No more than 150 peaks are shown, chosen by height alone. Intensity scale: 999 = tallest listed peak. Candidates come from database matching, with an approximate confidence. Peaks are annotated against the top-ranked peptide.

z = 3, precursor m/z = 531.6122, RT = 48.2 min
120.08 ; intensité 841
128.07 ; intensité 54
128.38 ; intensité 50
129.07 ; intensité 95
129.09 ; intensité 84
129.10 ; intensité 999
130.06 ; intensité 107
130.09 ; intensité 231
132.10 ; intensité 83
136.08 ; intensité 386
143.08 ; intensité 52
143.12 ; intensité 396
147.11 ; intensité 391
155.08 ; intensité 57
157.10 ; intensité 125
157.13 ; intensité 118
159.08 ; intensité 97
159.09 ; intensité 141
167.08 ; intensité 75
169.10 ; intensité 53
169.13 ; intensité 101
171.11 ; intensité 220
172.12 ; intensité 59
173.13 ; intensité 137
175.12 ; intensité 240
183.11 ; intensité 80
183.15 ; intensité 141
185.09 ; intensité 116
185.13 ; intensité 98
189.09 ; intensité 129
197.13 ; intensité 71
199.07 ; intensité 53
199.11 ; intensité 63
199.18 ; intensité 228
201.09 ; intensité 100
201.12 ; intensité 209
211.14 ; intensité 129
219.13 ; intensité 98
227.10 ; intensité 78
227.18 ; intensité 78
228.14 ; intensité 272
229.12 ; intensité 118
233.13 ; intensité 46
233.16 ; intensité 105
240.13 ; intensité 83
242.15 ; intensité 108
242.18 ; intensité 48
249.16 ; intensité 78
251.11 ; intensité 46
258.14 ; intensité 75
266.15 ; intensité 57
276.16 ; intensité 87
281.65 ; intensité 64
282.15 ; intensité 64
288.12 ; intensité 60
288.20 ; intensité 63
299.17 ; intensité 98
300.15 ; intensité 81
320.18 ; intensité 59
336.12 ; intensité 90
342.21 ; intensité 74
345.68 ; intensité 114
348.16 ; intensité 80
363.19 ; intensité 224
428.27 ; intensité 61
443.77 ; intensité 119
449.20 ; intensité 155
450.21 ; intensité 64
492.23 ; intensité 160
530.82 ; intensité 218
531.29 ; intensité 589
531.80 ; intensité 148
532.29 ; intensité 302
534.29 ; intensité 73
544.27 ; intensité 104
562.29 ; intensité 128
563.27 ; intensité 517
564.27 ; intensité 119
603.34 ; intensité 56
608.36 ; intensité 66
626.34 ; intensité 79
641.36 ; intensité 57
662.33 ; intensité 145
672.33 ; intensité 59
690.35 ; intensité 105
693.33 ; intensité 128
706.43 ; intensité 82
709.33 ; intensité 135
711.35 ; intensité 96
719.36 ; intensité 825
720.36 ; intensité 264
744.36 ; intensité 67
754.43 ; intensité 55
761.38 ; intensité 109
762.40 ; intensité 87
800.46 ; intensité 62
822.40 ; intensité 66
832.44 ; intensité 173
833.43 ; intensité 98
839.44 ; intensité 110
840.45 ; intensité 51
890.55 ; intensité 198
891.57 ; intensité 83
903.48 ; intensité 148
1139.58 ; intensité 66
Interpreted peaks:
  147.11 y1
  276.16 y2
  363.19 y3
  492.23 y4
  563.27 y5
  662.33 y6
  719.36 y7
  832.44 y8
  903.48 y9
  189.09 b2
  336.12 b3
  449.20 b4
  562.29 b5
  690.35 b6
  761.38 b7
  129.10 y1-H2O
  130.09 y1-NH3
  258.14 y2-H2O
  544.27 b5-H2O
  672.33 b6-H2O
  744.36 b7-NH3
  534.29 a5
  228.14 internal GVA
  242.15 internal ALG
  288.12 internal AES
  348.16 internal SM[Oxidation]L
  450.21 b4 isotope
  564.27 y5 isotope
  720.36 y7 isotope
Candidate: TSM[Oxidation]LLQALGVAESEK
Certainty: 0.99
Modified residues: oxidation on M3
Observed mass: 1591.815 Da
Residues whose order the peaks leave open: T1-S2

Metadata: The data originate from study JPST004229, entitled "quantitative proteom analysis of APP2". The sample was obtained from Arabidopsis thaliana. The enzyme used for digestion was trypsin. Peptides were fragmented with HCD and the spectra were recorded on Orbitrap Exploris 480.